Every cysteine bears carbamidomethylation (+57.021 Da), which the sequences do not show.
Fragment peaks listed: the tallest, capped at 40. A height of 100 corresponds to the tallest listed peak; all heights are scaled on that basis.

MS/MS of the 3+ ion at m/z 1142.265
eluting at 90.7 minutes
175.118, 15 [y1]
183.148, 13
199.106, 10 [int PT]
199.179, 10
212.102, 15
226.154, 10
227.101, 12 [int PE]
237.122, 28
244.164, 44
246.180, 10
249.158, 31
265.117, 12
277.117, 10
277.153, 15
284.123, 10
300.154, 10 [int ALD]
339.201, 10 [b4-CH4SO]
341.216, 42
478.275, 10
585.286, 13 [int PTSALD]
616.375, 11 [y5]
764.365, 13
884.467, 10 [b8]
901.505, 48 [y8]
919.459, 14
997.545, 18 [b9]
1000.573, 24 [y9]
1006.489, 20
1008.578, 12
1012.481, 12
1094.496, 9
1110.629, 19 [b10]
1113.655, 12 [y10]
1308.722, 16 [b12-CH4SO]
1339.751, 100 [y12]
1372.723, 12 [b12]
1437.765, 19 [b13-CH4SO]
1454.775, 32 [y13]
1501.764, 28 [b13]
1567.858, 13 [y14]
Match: ALAM[+15.9949]RPEVILFDEPTSALDPELVGEVLNTIR
Match confidence: highly likely, 90%
Lower-ranked matches: -
Chemical formula: C152H250N38O49S
Intensity explained: 56%
Bonds covered: 13 of 30
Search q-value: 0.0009
Residues whose order the peaks leave open: A1-V8, F11-D12, P14-A17, P20-E21, G24-V26, L27-I30

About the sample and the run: enzyme=trypsin. The instrument was Orbitrap Fusion Lumos, and the fragmentation method was HCD.